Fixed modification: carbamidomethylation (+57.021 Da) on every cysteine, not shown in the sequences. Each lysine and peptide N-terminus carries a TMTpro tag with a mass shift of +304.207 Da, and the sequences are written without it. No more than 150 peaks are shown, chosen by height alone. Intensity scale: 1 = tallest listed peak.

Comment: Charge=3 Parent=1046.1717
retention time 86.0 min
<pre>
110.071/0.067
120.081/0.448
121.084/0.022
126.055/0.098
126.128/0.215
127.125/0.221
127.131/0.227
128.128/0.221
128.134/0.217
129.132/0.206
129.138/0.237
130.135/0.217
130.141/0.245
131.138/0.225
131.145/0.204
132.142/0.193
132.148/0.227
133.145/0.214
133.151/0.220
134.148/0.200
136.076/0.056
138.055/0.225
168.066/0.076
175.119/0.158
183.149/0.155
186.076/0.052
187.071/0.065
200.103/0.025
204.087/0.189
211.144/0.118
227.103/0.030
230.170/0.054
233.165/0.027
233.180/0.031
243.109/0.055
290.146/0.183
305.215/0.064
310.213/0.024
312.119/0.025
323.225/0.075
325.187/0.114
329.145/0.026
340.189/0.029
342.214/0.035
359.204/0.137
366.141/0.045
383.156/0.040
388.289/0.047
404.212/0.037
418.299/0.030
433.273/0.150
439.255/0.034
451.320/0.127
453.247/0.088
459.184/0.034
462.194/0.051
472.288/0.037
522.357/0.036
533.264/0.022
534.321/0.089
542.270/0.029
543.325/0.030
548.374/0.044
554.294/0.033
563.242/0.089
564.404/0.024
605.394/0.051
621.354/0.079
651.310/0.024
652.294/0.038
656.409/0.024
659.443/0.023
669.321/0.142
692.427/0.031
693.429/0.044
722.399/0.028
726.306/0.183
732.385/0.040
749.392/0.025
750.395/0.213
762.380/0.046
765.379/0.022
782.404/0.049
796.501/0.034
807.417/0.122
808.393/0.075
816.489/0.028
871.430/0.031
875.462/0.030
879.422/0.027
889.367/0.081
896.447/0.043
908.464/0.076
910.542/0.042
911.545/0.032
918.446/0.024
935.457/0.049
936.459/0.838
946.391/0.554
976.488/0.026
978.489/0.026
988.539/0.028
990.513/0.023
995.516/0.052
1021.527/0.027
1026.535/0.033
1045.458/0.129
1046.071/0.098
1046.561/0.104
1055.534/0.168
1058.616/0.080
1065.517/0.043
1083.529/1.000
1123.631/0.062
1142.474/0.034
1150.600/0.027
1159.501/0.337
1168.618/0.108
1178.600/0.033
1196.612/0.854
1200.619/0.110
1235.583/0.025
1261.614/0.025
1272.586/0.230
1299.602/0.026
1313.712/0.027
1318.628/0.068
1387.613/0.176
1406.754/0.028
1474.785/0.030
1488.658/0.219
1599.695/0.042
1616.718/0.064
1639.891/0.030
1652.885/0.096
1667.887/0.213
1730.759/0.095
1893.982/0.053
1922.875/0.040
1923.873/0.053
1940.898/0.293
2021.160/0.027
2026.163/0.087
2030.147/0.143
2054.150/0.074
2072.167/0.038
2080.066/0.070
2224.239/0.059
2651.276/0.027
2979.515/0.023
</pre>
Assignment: QTSEGEFIPLNQTDINVGYYTGDDR
Probability: 99%
Modified residues: only the fixed ones
Chemical formula: C130[13C]7H207N33[15N]2O49
Calculated mass: 3135.4957 Da
Error: -0.8 ppm
Share of listed intensity explained: 72%
Bond coverage: 21 of 24
Measured neutral mass: 3135.493 Da
Assignments:
  175.119 y1+
  290.146 y2+
  462.194 y4+
  563.242 y5+
  726.306 y6+
  889.367 y7+
  946.391 y8+
  1159.501 y10+
  1272.586 y11+
  1387.613 y12+
  1488.658 y13+
  1616.718 y14+
  1730.759 y15+
  1940.898 y17+
  433.273 b1+
  534.321 b2+
  621.354 b3+
  750.395 b4+
  807.417 b5+
  936.459 b6+
  1083.529 b7+
  1196.612 b8+
  1406.754 b10+
  1142.474 y10-NH3+
  1599.695 y14-NH3+
  1922.875 y17-H2O+
  1923.873 y17-NH3+
  732.385 b4-H2O+
  918.446 b6-H2O+
  1065.517 b7-H2O+
  1178.600 b8-H2O+
  722.399 a4+
  908.464 a6+
  1055.534 a7+
  1168.618 a8+
  183.149 int. IP-CO
  187.071 int. EG
  211.144 int. IP
  243.109 int. NQ
  325.187 int. PLN
  453.247 int. PLNQ
  459.184 int. NQTD
  554.294 int. PLNQT
  669.321 int. PLNQTD
  120.081 imm F
  136.076 imm Y
  305.215 intact tag
  126.128 reporter ion
  127.125 reporter ion
  127.131 reporter ion
  128.128 reporter ion
  128.134 reporter ion
  129.132 reporter ion
  129.138 reporter ion
  130.135 reporter ion
  130.141 reporter ion
  131.138 reporter ion
  131.145 reporter ion
  132.142 reporter ion
  132.148 reporter ion
  133.145 reporter ion
  133.151 reporter ion
  134.148 reporter ion
  121.084 imm F iso1

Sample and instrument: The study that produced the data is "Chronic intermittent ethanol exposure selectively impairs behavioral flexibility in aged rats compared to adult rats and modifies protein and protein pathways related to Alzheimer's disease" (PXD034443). The biological source of the sample is Rattus norvegicus. Conditions of this sample: material: hippocampus; time: young adult (8 weeks old at start); tmt mix: ethanol gavage and water gavage rats; fraction: 14. Proteins were proteolysed with trypsin. MS used: Q Exactive HF.